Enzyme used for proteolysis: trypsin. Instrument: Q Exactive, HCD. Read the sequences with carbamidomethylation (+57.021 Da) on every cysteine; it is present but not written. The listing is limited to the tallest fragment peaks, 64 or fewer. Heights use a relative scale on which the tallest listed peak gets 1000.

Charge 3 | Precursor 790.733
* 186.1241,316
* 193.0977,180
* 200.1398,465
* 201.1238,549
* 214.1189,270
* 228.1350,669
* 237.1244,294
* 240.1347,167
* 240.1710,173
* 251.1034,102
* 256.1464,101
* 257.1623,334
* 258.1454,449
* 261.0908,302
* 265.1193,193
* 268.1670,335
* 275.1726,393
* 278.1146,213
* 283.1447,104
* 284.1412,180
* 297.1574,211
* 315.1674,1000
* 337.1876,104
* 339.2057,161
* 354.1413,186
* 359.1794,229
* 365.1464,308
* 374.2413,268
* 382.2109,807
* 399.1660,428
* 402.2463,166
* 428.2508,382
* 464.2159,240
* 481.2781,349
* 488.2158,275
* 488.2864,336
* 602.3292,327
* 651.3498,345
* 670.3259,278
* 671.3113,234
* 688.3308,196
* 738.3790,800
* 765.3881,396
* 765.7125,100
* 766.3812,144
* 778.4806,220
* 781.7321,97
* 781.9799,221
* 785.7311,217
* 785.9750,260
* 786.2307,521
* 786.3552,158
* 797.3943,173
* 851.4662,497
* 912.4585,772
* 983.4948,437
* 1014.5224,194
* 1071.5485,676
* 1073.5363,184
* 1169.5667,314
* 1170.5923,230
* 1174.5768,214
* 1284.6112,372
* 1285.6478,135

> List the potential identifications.
SINLMEMPGLNVGYLSYNVQK
Reliability: firm

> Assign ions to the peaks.
201.12 -> b2 | 257.16 -> y2-H2O | 258.15 -> y2-NH3 | 268.17 -> int. PGL | 275.17 -> y2 | 297.16 -> b3-H2O | 315.17 -> b3 | 365.15 -> int. SYN | 374.24 -> y3 | 382.21 -> int. PGLN | 428.25 -> b4 | 464.22 -> int. SYNV | 481.28 -> int. PGLNV | 488.22 -> int. NLME | 488.29 -> y4 | 651.35 -> y5 | 670.33 -> b6-H2O | 671.31 -> b6-NH3 | 688.33 -> b6 | 738.38 -> y6 | 851.47 -> y7 | 1014.52 -> y8 | 1071.55 -> y9